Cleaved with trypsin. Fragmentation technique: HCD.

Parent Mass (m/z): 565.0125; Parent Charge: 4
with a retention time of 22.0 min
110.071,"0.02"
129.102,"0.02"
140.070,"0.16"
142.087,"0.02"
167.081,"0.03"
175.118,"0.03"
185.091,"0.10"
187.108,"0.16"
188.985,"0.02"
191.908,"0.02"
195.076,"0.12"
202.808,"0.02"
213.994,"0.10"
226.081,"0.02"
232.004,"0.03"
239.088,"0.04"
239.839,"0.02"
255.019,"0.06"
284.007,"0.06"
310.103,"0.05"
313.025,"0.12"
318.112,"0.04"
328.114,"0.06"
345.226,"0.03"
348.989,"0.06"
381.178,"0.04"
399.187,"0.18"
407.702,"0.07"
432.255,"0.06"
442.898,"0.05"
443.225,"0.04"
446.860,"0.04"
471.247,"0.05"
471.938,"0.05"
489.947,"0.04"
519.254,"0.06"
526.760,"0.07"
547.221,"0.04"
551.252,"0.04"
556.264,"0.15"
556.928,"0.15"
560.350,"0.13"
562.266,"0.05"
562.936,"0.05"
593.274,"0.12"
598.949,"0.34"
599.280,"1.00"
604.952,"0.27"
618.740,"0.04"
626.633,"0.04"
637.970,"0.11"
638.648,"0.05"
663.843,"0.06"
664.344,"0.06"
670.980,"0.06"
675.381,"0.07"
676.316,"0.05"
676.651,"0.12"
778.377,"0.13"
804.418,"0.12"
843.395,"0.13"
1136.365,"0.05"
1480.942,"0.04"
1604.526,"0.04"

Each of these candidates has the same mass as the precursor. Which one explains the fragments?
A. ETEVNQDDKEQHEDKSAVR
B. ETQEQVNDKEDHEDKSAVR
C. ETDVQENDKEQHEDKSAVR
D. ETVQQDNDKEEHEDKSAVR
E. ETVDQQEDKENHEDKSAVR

Answer C: ETDVQENDKEQHEDKSAVR.

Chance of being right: 99%
Peak annotations: 110.07 immonium H, 175.12 y1, 328.11 b3-18, 345.23 y3, 432.26 y4, 442.90 y11^3+, 471.25 y8^2+, 519.25 y13^3+, 526.76 y9-17^2+, 560.35 y5, 562.27 y14^3+, 604.95 y15^3+, 637.97 y16^3+, 663.84 y11^2+, 664.34 y11^2+ iso1, 675.38 y6, 676.32 y17^3+, 676.65 y17^3+ iso1, 778.38 y13^2+, 804.42 y7